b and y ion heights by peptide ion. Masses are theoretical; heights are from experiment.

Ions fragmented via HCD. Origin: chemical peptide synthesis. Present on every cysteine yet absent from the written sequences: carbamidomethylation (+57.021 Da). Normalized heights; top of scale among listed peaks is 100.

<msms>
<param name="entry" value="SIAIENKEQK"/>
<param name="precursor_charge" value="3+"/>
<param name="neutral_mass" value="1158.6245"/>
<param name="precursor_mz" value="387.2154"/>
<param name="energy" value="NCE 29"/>
<Mz>147.113 201.123 275.171 323.680 388.201 404.214 444.743 480.261 514.287 532.309 628.330 646.352 775.394 888.479</Mz>
<RelativeIntensity>47 85 14 7 12 10 32 37 4 15 4 42 100 7</RelativeIntensity>
<ann>"y1" "b2" "y2" "y5 2+" "y6 2+" "y3" "y7 2+" "y8 2+" "b5" "y4" "b6" "y5" "y6" "y7"</ann>
</msms>

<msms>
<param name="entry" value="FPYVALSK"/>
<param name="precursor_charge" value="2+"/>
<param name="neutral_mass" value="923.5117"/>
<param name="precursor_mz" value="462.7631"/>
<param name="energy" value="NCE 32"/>
<Mz>147.113 234.145 245.128 347.229 389.229 408.192 418.266 507.260 517.334 578.297 680.398 777.451</Mz>
<RelativeIntensity>10 13 10 8 100 3 19 1 31 1 49 25</RelativeIntensity>
<ann>"y1" "y2" "b2" "y3" "y7 2+" "b3" "y4" "b4" "y5" "b5" "y6" "y7"</ann>
</msms>

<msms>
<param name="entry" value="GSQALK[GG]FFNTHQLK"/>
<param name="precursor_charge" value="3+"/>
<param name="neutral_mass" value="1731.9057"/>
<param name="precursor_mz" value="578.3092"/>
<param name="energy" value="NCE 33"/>
<Mz>145.061 147.113 260.197 273.119 344.156 370.706 388.255 444.240 457.241 517.775 525.314 626.362 638.844 695.385 699.378 730.904 740.405 794.933 887.473 1034.542 1276.680</Mz>
<RelativeIntensity>21 40 28 24 27 13 21 10 9 28 35 34 74 48 7 54 61 8 71 100 12</RelativeIntensity>
<ann>"b2" "y1" "y2" "b3" "b4" "y6 2+" "y3" "y7 2+" "b5" "y8 2+" "y4" "y5" "y9 2+" "y10 2+" "b6" "y11 2+" "y6" "y12 2+" "y7" "y8" "y9"</ann>
</msms>

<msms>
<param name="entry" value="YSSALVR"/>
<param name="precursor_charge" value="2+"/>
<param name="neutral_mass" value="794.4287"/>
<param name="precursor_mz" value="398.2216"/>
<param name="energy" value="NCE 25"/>
<Mz>175.119 251.103 274.187 387.271 458.309 545.341 632.373</Mz>
<RelativeIntensity>8 20 7 16 17 100 79</RelativeIntensity>
<ann>"y1" "b2" "y2" "y3" "y4" "y5" "y6"</ann>
</msms>

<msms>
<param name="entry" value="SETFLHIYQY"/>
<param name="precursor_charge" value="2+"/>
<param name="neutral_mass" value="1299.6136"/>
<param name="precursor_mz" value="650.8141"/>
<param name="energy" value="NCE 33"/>
<Mz>182.081 217.082 310.140 318.130 560.277 578.282 715.341 723.346 828.425 836.430 991.488 1084.546 1119.547</Mz>
<RelativeIntensity>100 100 15 23 10 12 63 11 70 9 49 16 17</RelativeIntensity>
<ann>"y1" "b2" "y2" "b3" "b9 2+" "b5" "b6" "y5" "b7" "y6" "b8" "y8" "b9"</ann>
</msms>

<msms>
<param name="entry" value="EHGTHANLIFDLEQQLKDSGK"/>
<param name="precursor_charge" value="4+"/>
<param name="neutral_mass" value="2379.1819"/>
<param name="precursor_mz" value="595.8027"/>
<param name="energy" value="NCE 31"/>
<Mz>147.113 204.134 267.109 281.622 291.166 317.141 324.130 324.190 374.162 406.193 430.704 452.248 469.909 487.246 516.770 534.288 560.780 562.237 573.312 618.294 630.825 633.274 647.372 652.678 674.836 686.360 704.359 705.367 739.357 747.317 760.901 775.431 817.443 860.401 874.465 903.489 909.983 973.485 1032.532 1117.545 1145.616 1235.580 1260.643 1407.711</Mz>
<RelativeIntensity>10 8 17 10 31 8 2 2 50 16 49 7 2 15 9 19 4 6 31 26 32 5 19 5 5 2 100 39 4 8 27 13 7 14 8 12 1 4 10 4 4 2 3 3</RelativeIntensity>
<ann>"y1" "y2" "b2" "b5 2+" "y3" "b6 2+" "b3" "y6 2+" "b7 2+" "y4" "b8 2+" "y8 2+" "y12 3+" "b9 2+" "y9 2+" "y5" "b10 2+" "b5" "y10 2+" "b11 2+" "y11 2+" "b6" "y6" "y17 3+" "b12 2+" "y18 3+" "y12 2+" "y19 3+" "b13 2+" "b7" "y13 2+" "y7" "y14 2+" "b8" "y15 2+" "y8" "y16 2+" "b9" "y9" "b20 2+" "y10" "b11" "y11" "y12"</ann>
</msms>

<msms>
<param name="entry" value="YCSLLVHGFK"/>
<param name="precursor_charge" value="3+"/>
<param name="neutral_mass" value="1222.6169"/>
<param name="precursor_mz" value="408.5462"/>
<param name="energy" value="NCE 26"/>
<Mz>147.113 244.634 294.181 324.101 350.711 351.203 407.253 411.133 437.218 450.769 465.729 488.262 524.217 530.784 587.330 637.301 700.414 813.498 900.530</Mz>
<RelativeIntensity>14 23 8 30 22 44 20 5 1 89 3 58 7 100 55 6 75 20 8</RelativeIntensity>
<ann>"y1" "y4 2+" "y2" "b2" "y6 2+" "y3" "y7 2+" "b3" "b7 2+" "y8 2+" "b8 2+" "y4" "b4" "y9 2+" "y5" "b5" "y6" "y7" "y8"</ann>
</msms>

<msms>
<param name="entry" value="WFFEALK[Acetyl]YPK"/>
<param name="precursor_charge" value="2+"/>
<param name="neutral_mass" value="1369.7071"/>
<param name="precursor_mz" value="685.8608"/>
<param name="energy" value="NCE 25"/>
<Mz>147.113 244.166 334.155 407.229 481.223 519.287 577.334 592.821 610.266 681.303 690.419 761.456 794.387 890.498 964.493 1037.567 1127.556 1184.635</Mz>
<RelativeIntensity>2 14 39 18 8 5 14 2 5 3 17 25 6 28 5 100 4 18</RelativeIntensity>
<ann>"y1" "y2" "b2" "y3" "b3" "y8 2+" "y4" "y9 2+" "b4" "b5" "y5" "y6" "b6" "y7" "b7" "y8" "b8" "y9"</ann>
</msms>

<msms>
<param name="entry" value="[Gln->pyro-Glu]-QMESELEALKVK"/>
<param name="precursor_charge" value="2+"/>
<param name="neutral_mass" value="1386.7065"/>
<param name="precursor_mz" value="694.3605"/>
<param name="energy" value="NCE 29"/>
<Mz>147.113 243.080 246.181 372.122 374.276 400.766 459.154 465.287 487.360 508.803 558.397 573.324 588.197 638.844 687.440 701.281 800.524 830.324 901.361 929.567 1014.445 1016.599 1145.641 1241.608</Mz>
<RelativeIntensity>49 51 52 58 61 6 36 7 32 60 74 27 37 2 100 29 96 19 15 31 4 35 6 14</RelativeIntensity>
<ann>"y1" "b2" "y2" "b3" "y3" "y7 2+" "b4" "y8 2+" "y4" "y9 2+" "y5" "y10 2+" "b5" "y11 2+" "y6" "b6" "y7" "b7" "b8" "y8" "b9" "y9" "y10" "b11"</ann>
</msms>

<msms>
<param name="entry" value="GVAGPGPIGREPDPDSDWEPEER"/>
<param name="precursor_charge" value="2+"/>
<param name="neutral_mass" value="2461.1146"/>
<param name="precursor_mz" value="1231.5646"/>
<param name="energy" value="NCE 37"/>
<Mz>157.097 175.119 228.134 285.156 304.162 530.257 536.283 649.367 659.299 845.379 862.489 991.532 1047.438 1089.490 1162.465 1203.612 1259.517 1415.691 1471.597 1600.640 1617.750 1932.872</Mz>
<RelativeIntensity>3 26 2 1 25 57 2 2 3 56 5 8 32 2 2 100 64 14 5 3 12 5</RelativeIntensity>
<ann>"b2" "y1" "b3" "b4" "y2" "y4" "b7" "b8" "y5" "y6" "b10" "b11" "y8" "y19 2+" "y9" "b13" "y10" "b15" "y12" "y13" "b17" "b19"</ann>
</msms>

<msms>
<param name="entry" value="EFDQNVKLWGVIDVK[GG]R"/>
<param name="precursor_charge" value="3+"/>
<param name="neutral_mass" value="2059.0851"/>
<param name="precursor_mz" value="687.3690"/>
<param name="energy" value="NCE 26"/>
<Mz>175.119 258.666 277.118 316.180 372.722 392.145 417.257 422.256 450.767 487.751 516.325 520.204 543.806 580.790 609.301 631.352 634.247 658.835 664.396 713.930 733.315 744.436 770.952 772.891 834.981 843.505 861.410 892.494 900.526 966.029 974.494 1086.605 1160.573 1217.595 1316.663</Mz>
<RelativeIntensity>7 2 8 1 34 2 13 6 7 2 22 2 11 4 11 100 4 9 22 13 12 97 23 1 13 13 4 59 62 3 15 11 4 8 8</RelativeIntensity>
<ann>"y1" "y3 2+" "b2" "y4 2+" "y5 2+" "b3" "y2" "y6 2+" "y7 2+" "b8 2+" "y3" "b4" "y8 2+" "b9 2+" "b10 2+" "y4" "b5" "b11 2+" "y10 2+" "y11 2+" "b6" "y5" "y12 2+" "b13 2+" "y13 2+" "y6" "b7" "y14 2+" "y7" "y15 2+" "b8" "y8" "b9" "b10" "b11"</ann>
</msms>

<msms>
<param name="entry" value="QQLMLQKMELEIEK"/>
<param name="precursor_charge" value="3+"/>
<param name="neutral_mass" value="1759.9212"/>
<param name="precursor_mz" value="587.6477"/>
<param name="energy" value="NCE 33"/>
<Mz>147.113 257.124 276.155 316.187 370.208 389.239 446.228 510.276 518.282 565.788 574.305 614.333 622.331 630.847 631.366 696.367 742.392 743.394 752.909 760.409 816.939 891.449 1001.527 1019.544 1130.570 1147.603 1260.687</Mz>
<RelativeIntensity>60 16 43 2 7 40 5 42 29 55 18 10 6 68 74 78 15 6 47 65 5 100 5 59 9 12 7</RelativeIntensity>
<ann>"y1" "b2" "y2" "y5 2+" "b3" "y3" "y7 2+" "y8 2+" "y4" "b9 2+" "y9 2+" "b5" "b10 2+" "y10 2+" "y5" "y11 2+" "b6" "b12 2+" "y12 2+" "y6" "y13 2+" "y7" "b8" "y8" "b9" "y9" "y10"</ann>
</msms>

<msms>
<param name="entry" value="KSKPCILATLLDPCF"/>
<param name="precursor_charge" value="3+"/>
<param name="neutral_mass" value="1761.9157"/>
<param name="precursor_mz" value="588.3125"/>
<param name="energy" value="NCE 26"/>
<Mz>166.086 326.117 344.229 423.170 500.286 538.197 556.828 613.370 670.884 714.397 719.410 799.426 827.481 898.518 999.566 1112.650</Mz>
<RelativeIntensity>25 8 1 42 3 5 10 12 100 1 7 30 2 2 2 1</RelativeIntensity>
<ann>"y1" "y2" "b3" "y3" "b9 2+" "y4" "b10 2+" "b11 2+" "b12 2+" "b6" "b13 2+" "b14 2+" "b7" "b8" "b9" "b10"</ann>
</msms>